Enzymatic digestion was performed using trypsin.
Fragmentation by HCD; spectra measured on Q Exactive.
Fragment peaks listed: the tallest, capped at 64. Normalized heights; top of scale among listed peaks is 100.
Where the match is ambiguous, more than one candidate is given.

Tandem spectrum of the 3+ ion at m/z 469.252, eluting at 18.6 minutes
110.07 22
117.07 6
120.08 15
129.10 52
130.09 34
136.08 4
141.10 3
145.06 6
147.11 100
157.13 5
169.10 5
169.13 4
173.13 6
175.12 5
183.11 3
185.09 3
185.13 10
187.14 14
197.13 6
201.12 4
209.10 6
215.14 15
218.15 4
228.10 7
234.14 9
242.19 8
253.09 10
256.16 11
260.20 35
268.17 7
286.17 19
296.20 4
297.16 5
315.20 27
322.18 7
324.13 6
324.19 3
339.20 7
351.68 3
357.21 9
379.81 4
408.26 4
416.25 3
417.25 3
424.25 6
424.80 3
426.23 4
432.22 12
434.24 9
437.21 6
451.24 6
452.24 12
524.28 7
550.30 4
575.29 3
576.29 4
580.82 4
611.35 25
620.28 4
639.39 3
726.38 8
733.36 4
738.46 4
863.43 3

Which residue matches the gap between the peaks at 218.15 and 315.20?
For a gap of 97.05, the match is proline (P), with residue mass 97.05.

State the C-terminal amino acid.
K, lysine.

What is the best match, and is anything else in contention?
GSTLLAHDPAQPAK - 0.99

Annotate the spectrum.
immonium H	110.07
a2	117.07
y1-18	129.10
y1-17	130.09
int. PA-28	141.10
b2	145.06
y1	147.11
int. LA-28	157.13
int. PA	169.10
int. LA	185.13
int. TL-28	187.14
int. TL-18	197.13
y2-17	201.12
int. AH	209.10
int. TL	215.14
y2	218.15
b3-18	228.10
int. HD	253.09
int. PAQ	297.16
y3	315.20
int. LAH	322.18
int. AHD	324.13
y4-17	426.23
y8^2+	432.22
y10^2+	524.28
y11^2+	580.82
y6	611.35
y7	726.38
y8	863.43